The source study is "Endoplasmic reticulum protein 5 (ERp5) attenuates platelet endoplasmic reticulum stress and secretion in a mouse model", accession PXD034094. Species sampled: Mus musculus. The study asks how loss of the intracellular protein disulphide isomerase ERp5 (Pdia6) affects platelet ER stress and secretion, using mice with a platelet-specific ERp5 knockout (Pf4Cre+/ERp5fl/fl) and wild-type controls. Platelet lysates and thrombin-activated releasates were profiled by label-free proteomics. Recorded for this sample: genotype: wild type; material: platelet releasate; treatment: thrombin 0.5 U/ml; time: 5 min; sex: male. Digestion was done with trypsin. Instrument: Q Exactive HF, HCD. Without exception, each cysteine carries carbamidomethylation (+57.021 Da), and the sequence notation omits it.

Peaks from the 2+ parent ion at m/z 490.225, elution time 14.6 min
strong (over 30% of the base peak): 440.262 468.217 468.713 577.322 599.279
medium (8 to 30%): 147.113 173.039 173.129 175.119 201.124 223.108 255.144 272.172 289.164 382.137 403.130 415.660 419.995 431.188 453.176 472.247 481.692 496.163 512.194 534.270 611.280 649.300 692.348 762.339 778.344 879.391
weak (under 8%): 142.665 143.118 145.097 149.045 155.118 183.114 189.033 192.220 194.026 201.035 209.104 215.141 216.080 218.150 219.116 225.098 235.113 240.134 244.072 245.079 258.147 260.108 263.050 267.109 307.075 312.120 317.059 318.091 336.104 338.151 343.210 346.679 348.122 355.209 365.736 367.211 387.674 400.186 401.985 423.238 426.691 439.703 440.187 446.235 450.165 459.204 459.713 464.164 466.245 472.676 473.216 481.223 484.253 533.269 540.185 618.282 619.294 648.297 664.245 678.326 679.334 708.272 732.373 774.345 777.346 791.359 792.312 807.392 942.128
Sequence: [Delta:H(2)C(2)]-TCDHPAPR
Estimated confidence: 90%
Runners-up: none found
Modifications: an acetaldehyde adduct on the N-terminus; Backbone bonds with an ion: 7 of 7; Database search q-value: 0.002; Organism: Mus musculus; Neutral mass: 978.435 Da
Peaks accounted for: 175.119 -> y1 | 255.144 -> y2-NH3 | 260.108 -> a2 | 272.172 -> y2 | 289.164 -> y5++ | 343.210 -> y3 | 346.679 -> y6++ | 403.130 -> b3 | 423.238 -> y4-NH3 | 426.691 -> y7++ | 440.262 -> y4 | 481.223 -> precursor-H2O++ | 512.194 -> a4 | 540.185 -> b4 | 577.322 -> y5 | 692.348 -> y6 | 708.272 -> b6